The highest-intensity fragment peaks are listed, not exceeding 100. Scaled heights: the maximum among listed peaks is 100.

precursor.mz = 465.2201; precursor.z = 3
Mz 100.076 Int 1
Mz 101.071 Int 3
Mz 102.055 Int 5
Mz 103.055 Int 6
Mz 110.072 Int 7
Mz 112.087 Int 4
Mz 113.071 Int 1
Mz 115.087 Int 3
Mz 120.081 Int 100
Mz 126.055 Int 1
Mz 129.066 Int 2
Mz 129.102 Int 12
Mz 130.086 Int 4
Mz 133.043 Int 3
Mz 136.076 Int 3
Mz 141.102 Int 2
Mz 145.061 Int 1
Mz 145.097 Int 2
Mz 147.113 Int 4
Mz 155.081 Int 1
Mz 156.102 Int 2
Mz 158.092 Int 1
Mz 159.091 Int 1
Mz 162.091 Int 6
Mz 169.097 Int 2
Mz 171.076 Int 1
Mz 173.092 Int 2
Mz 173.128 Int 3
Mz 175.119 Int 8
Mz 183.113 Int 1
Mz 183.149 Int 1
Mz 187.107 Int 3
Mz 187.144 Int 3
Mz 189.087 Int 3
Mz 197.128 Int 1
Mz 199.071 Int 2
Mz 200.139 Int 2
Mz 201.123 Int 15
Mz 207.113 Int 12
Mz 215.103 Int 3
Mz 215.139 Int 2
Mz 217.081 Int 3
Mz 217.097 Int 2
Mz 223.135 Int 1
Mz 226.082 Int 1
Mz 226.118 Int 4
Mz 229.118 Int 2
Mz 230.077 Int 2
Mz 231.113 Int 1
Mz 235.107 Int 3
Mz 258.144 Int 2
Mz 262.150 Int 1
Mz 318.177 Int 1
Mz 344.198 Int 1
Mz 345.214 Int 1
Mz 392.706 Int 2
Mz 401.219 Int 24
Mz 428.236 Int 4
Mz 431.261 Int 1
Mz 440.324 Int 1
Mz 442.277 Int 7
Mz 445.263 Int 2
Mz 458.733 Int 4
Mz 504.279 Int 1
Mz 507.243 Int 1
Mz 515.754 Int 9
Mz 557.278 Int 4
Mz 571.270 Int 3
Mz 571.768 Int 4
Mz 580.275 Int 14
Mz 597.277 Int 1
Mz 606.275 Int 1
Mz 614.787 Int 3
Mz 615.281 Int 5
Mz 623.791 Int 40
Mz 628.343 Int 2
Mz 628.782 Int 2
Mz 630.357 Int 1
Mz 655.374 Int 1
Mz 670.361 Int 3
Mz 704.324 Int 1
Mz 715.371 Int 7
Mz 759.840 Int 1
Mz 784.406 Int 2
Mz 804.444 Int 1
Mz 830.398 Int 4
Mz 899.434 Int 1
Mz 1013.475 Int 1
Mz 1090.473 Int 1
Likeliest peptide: FSENDNLENRR
Estimated probability: 99%
Modified residues: none | Precursor mass error: +0.2 ppm | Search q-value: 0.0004 | From protein: Poly [ADP-ribose] polymerase (PARP3, A0A671UE98) | Position in protein: 385-395 | Organism: Sparus aurata
Assigned peaks:
| m/z | ion |
|---|---|
| 102.055 | imm. E |
| 112.087 | imm. R-NH3 |
| 120.081 | imm. F |
| 158.092 | y_1-NH3 |
| 175.119 | y_1 |
| 189.087 | int(SE-CO) |
| 199.071 | int(SE-H2O) |
| 207.113 | a_2 |
| 217.081 | int(SE) |
| 217.097 | b_2-H2O |
| 223.135 | y_3 2+ |
| 230.077 | int(ND) |
| 235.107 | b_2 |
| 344.198 | y_5 2+ |
| 392.706 | y_6-NH3 2+ |
| 401.219 | y_6 2+ |
| 428.236 | y_3-NH3 |
| 445.263 | y_3 |
| 458.733 | y_7 2+ |
| 507.243 | y_8-NH3 2+ |
| 515.754 | y_8 2+ |
| 557.278 | y_4-NH3 |
| 571.270 | y_9-H2O 2+ |
| 571.768 | y_9-H2O 2+ iso1 |
| 580.275 | y_9 2+ |
| 614.787 | y_10-H2O 2+ |
| 615.281 | y_10-NH3 2+ |
| 623.791 | y_10 2+ |
| 670.361 | y_5-NH3 |
| 784.406 | y_6-NH3 |
| 899.434 | y_7-NH3 |
| 1013.475 | y_8-NH3 |

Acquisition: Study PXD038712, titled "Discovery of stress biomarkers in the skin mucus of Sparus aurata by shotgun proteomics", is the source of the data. Organism: Sparus aurata. Sample conditions: material: skin mucus; treatment: hypoxia. Protease used: trypsin. The instrument was Q Exactive.